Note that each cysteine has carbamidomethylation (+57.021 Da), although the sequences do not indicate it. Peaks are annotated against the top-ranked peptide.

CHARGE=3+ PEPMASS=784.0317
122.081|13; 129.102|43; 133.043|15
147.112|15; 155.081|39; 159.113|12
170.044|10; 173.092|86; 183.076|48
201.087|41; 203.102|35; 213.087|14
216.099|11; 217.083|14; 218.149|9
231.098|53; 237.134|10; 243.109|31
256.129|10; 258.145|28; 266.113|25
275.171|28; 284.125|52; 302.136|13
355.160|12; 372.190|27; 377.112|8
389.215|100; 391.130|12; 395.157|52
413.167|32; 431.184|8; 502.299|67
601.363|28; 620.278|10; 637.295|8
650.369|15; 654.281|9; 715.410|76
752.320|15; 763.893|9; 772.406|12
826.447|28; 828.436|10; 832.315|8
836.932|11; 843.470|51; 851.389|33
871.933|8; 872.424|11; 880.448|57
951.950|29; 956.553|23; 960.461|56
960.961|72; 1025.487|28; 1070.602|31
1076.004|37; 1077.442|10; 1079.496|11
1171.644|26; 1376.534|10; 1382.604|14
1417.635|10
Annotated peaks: 147.112 (y1 +K); 275.171 (y2 +Q); 389.215 (y3 +N); 502.299 (y4 +I); 601.363 (y5 +V); 715.410 (y6 +N); 843.470 (y7 +Q); 956.553 (y8 +L); 1070.602 (y9 +N); 1171.644 (y10 +T); 650.369 (y11^2+ +K); 772.406 (y13^2+ +ED); 836.932 (y14^2+ +E); 880.448 (y15^2+ +S); 960.461 (y16^2+ +C); 201.087 (b2 +EA); 302.136 (b3 +T); 431.184 (b4 +E); 129.102 (y1-H2O); 258.145 (y2-NH3); 372.190 (y3-NH3); 826.447 (y7-NH3); 763.893 (y13-NH3^2+); 871.933 (y15-NH3^2+); 951.950 (y16-NH3^2+); 183.076 (b2-H2O); 284.125 (b3-H2O); 413.167 (b4-H2O); 1376.534 (b12-H2O); 173.092 (a2); 203.102 (internal TE-CO); 213.087 (internal TE-H2O); 216.099 (internal TN); 217.083 (internal SE); 231.098 (internal TE); 243.109 (internal QN); 377.112 (internal ECS); 391.130 (internal TEC); 133.043 (imm C(cam)); 960.961 (y16^2+ M+1)
Rank 1: EATECSEEDKTNLQNVINQK (confident, 99%)
Mods: only the fixed ones | Elemental formula: C94H156N28O40S | Calculated mass: 2349.0754 Da | Explained intensity: 77% | Backbone bonds with an ion: 17 of 19 | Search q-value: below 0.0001 | Source protein: Uncharacterized protein (A0A3Q7GHG2) | Order not fixed by the main ion series: E1-A2, E8-D9

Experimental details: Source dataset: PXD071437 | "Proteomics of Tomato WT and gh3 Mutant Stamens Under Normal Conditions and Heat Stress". The sample analysed here came from Solanum lycopersicum. Proteomes of tomato Micro-Tom wild type and gh3 mutant stamens are compared. Stamens from 10 mm buds were sampled under normal conditions and after 5 days of heat stress. The design tests genotype and heat effects. Sample details: strain: Micro-Tom; material: stamens from 10 mm floral buds. The peptides result from digestion with trypsin. The instrument in this experiment was Q Exactive.